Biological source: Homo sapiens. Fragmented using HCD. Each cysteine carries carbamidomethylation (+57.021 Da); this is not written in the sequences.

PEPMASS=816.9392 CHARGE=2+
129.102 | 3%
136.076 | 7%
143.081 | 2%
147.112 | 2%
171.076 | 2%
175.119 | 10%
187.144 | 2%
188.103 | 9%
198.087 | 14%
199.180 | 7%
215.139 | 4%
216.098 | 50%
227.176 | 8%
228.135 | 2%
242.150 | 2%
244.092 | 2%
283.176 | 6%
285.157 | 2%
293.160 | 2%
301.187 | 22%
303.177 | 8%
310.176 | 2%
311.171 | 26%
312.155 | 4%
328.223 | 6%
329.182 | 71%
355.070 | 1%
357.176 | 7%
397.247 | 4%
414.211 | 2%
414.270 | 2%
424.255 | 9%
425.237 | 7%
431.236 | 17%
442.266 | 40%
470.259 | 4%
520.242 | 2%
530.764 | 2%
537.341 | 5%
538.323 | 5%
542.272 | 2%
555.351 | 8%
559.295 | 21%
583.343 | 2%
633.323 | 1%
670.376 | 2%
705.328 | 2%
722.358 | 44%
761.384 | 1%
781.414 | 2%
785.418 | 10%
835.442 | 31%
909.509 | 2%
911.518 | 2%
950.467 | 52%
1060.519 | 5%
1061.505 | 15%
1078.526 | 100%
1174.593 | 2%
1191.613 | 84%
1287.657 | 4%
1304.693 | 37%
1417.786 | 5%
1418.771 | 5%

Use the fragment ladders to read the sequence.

The precursor ion at m/z 816.9392 carries charge 2+, so its neutral mass is 1631.864 Da.

y series | from C-terminus | start H2O + H+ (19.018):
y1 175.119: +156.101 = R
y2 303.177: +128.058 = Q
y3 431.236: +128.059 = Q
y4 559.295: +128.059 = Q
y5 722.358: +163.063 = Y
y6 835.442: +113.084 = L/I
y7 950.467: +115.025 = D
y8 1078.526: +128.059 = Q
y9 1191.613: +113.087 = L/I
y10 1304.693: +113.080 = L/I
y11 1417.786: +113.093 = L/I
MH+ - last y ion: 215.09 = perhaps N + T, or Q + S (order unknown)

b ions, from the N-terminus, starting at a proton (1.007):
b2 216.098: +215.091 = perhaps N + T, or Q + S (order unknown)
b3 329.182: +113.084 = L/I
b4 442.266: +113.084 = L/I
b5 555.351: +113.085 = L/I
b(n) 911.518: +356.167 = a gap of unknown composition

The steps fix {215.091}LLLQDLYQQQR, where a mass stands for residues that they leave open. I and L are not distinguished.

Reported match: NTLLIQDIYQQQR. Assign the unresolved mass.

215.091 Da is NT, whose residues add up to 215.091.
The whole peptide comes to 1631.863 Da, against 1631.864 measured.

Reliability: confident
Peaks accounted for: 136.08: immonium Y | 175.12: y1 | 187.14: internal TL-CO | 188.10: a2 | 198.09: b2-H2O | 199.18: internal LL-CO | 215.14: internal TL | 216.10: b2 | 227.18: internal LL | 242.15: internal IQ | 244.09: internal QD | 301.19: a3 | 303.18: y2 | 311.17: b3-H2O | 312.16: b3-NH3 | 328.22: internal TLL | 329.18: b3 | 357.18: internal IQD | 414.21: y3-NH3 | 414.27: a4 | 424.26: b4-H2O | 425.24: b4-NH3 | 431.24: y3 | 442.27: b4 | 470.26: internal LIQD | 520.24: internal QDIY | 530.76: y8-H2O++ | 537.34: b5-H2O | 538.32: b5-NH3 | 542.27: y4-NH3 | 555.35: b5 | 559.30: y4 | 705.33: y5-NH3 | 722.36: y5 | 781.41: b7-NH3 | 835.44: y6 | 911.52: b8 | 950.47: y7 | 1060.52: y8-H2O | 1061.51: y8-NH3 | 1078.53: y8 | 1174.59: y9-NH3 | 1191.61: y9 | 1287.66: y10-NH3 | 1304.69: y10 | 1417.79: y11